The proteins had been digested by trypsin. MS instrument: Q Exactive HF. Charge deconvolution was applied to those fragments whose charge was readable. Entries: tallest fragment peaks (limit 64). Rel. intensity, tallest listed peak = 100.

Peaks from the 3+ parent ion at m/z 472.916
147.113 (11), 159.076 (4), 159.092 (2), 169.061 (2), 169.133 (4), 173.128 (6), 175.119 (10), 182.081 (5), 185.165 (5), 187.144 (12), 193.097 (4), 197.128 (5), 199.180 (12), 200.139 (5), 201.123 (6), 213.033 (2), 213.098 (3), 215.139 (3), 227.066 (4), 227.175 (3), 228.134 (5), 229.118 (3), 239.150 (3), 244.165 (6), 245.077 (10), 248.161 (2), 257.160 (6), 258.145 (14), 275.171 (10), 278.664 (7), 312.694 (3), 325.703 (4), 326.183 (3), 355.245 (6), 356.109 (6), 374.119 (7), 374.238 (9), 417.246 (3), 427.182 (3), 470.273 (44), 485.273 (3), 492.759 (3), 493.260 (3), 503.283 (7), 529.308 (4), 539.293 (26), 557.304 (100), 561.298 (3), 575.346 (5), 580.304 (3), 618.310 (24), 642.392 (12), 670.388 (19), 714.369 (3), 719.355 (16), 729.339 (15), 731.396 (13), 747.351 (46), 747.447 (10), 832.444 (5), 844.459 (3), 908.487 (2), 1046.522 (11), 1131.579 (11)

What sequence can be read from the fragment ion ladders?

Converting the precursor at m/z 472.916 (3+) to neutral mass gives 1415.726 Da.

y series from the C-terminal end, starting value H2O + H+ (19.018):
y1 147.113: +128.095 = K
y2 275.171: +128.058 = Q
y3 374.238: +99.067 = V
y4 503.283: +129.045 = E
y5 618.310: +115.027 = D
y6 747.351: +129.041 = E
The gap from the last y ion to the whole peptide (MH+) is 669.38, which corresponds to unidentified residues

b series, read from the N-terminus, starting from a proton (1.007):
b? 355.245: +354.238 = unidentified residues
b? 470.273: +115.028 = D
b? 557.304: +87.031 = S
b? 670.388: +113.084 = L/I

The steps fix <gap 354.238>DSLEDEVQK, where a mass stands for residues that they leave open. Any L could be I.

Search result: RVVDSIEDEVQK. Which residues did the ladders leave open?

- RVV: calculated 354.238, observed 354.238
Whole peptide: calculated 1415.726 Da, measured 1415.726.

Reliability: firm
Peak identities:
147.113	y1+
173.128	int SI-CO
200.139	int VQ-CO
201.123	int SI
227.066	int ED-H2O
228.134	int VQ
229.118	int EV
239.150	b2-NH3+
245.077	int ED
257.160	y2-H2O+
258.145	y2-NH3+
275.171	y2+
355.245	b3+
356.109	int EDE-H2O
374.119	int EDE
374.238	y3+
470.273	b4+
485.273	y4-H2O+
503.283	y4+
529.308	a5+
539.293	b5-H2O+
557.304	b5+
618.310	y5+
642.392	a6+
670.388	b6+
729.339	y6-H2O+
747.351	y6+